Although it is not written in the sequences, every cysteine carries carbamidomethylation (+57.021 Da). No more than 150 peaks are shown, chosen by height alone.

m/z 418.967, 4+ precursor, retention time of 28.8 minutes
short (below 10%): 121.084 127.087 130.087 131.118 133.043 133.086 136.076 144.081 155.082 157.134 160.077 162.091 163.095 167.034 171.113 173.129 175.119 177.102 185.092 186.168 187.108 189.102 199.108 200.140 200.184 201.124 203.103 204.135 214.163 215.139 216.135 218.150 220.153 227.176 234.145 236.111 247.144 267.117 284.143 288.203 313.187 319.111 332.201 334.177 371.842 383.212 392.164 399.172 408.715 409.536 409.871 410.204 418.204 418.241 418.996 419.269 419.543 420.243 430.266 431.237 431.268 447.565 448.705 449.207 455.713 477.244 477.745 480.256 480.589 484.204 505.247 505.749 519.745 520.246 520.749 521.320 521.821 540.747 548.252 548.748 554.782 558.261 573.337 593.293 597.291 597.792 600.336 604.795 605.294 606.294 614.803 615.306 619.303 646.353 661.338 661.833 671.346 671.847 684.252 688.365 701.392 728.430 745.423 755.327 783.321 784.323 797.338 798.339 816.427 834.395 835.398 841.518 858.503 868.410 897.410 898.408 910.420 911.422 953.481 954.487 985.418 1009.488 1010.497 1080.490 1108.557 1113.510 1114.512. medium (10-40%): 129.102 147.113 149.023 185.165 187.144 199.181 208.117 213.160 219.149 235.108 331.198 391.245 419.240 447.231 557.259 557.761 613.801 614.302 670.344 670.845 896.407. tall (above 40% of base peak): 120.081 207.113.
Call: SFVLICHDRDVPSK
Estimated probability: 99%
Next best: none in contention
Modifications: only the fixed ones; Theoretical neutral mass: 1671.8403 Da; Matched intensity: 64%; Backbone bonds with an ion: 11 of 13; Source protein: Phospholipid-binding protein (H16_A0492, Q0KEC9); Protein positions: 50-63; Order not fixed by the main ion series: S1-F2, R9-D10
Peak labels: y1 at 147.11, y2 at 234.15, y3 at 331.20, y4 at 430.27, y6 at 701.39, y7 at 816.43, y7++ at 408.72, y8 at 953.48, y8++ at 477.24, y9 at 1113.51, y9++ at 557.26, y9+++ at 371.84, y10++ at 613.80, y10+++ at 409.54, y11++ at 670.34, y11+++ at 447.23, y12+++ at 480.26, b2 at 235.11, b3 at 334.18, y1-H2O at 129.10, y1-NH3 at 130.09, y2-H2O at 216.14, y3-H2O at 313.19, y9-H2O++ at 548.25, y10-H2O++ at 604.80, y10-NH3++ at 605.29, y11-H2O++ at 661.34, a2 at 207.11, internal PS at 185.09, internal VL-CO at 185.17, internal LI-CO at 199.18, internal VL at 213.16, internal FV-CO at 219.15, internal LI at 227.18, internal FV at 247.14, F immonium at 120.08, C(cam) immonium at 133.04, F immonium isotope at 121.08, internal VL-CO isotope at 186.17, internal LI-CO isotope at 200.18, a2 isotope at 208.12, internal VL isotope at 214.16, internal FV-CO isotope at 220.15, b2 isotope at 236.11, y3 isotope at 332.20, y10+++ isotope at 409.87, y10+++ 2nd isotope at 410.20, y4 isotope at 431.27, y11+++ isotope at 447.57, y8++ isotope at 477.75, y12+++ isotope at 480.59, y9-H2O++ isotope at 548.75, y9++ isotope at 557.76, y9++ 2nd isotope at 558.26, y10++ isotope at 614.30, y10++ 2nd isotope at 614.80, y10++ 3rd isotope at 615.31, y11-H2O++ isotope at 661.83, y11++ isotope at 670.85, y11++ 2nd isotope at 671.35, y11++ 3rd isotope at 671.85, y8 isotope at 954.49, y9 isotope at 1114.51

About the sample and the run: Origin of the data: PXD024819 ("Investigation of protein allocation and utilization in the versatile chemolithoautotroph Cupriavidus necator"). The biological source of the sample is Cupriavidus necator H16. Recorded for this sample: strain: H16 (DSM 428); genome: GCA_000009285.2; material: whole cells; setting: chemostat steady state; medium: minimal medium, ammonium limitation (fructose carbon source); dilution rate: 0.25 per hour. Enzymatic digestion was performed using trypsin. Instrument: Q Exactive HF (fragmentation by HCD).